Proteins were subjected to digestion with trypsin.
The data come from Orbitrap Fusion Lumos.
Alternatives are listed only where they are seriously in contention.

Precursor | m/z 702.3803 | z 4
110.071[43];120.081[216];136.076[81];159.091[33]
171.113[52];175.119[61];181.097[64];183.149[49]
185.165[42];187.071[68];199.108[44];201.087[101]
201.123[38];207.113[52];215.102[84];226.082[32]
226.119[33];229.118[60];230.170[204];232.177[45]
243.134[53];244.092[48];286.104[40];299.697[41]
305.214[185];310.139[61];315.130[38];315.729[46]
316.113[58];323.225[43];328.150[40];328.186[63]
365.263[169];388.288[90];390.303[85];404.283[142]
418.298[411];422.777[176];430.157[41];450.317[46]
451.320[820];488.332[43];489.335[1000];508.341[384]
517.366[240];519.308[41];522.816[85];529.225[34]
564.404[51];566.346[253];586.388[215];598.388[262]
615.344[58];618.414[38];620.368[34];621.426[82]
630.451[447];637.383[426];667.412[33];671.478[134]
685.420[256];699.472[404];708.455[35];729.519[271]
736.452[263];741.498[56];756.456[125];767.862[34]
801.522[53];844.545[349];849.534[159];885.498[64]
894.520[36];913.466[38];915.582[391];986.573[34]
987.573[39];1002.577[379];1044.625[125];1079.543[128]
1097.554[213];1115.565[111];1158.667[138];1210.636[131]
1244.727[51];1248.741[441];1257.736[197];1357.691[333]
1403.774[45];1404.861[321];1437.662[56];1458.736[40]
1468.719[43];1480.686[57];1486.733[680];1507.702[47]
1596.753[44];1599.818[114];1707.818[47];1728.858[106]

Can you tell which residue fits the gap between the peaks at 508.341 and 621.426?
The residue mass of leucine or isoleucine (L/I) is 113.084, which matches the gap of 113.085.

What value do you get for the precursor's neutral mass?
2805.492 Da, which is the difference m/z − 1.00728 multiplied by 4.

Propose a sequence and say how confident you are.
(+304.21)-VHEENTTIEELEALGESLGK(+304.21)
Confidence: 99%

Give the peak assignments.
110.071 [imm(H)]; 305.214 [whole tag]; 404.283 [b1]; 451.320 [y1]; 508.341 [y2]; 621.426 [y3]; 708.455 [y4]; 894.520 [y6]; 913.466 [b5]; 1097.554 [b7-H2O]; 1115.565 [b7]; 1210.636 [b8-H2O]; 1357.691 [b9]; 1458.736 [a10]; 1468.719 [b10-H2O]; 1486.733 [b10]; 1599.818 [b11]; 1728.858 [b12]
Probably co-isolated: (+304.21)-VIIVDAENVLVADK(+304.21) (3+, m/z 702.76): 517.366 [b2]; 566.346 [y2]; 630.451 [b3]; 637.383 [y3]; 729.519 [b4]; 736.452 [y4]; 844.545 [b5]; 849.534 [y5]; 915.582 [b6]; 1044.625 [b7]; 1158.667 [b8]; 1257.736 [b9]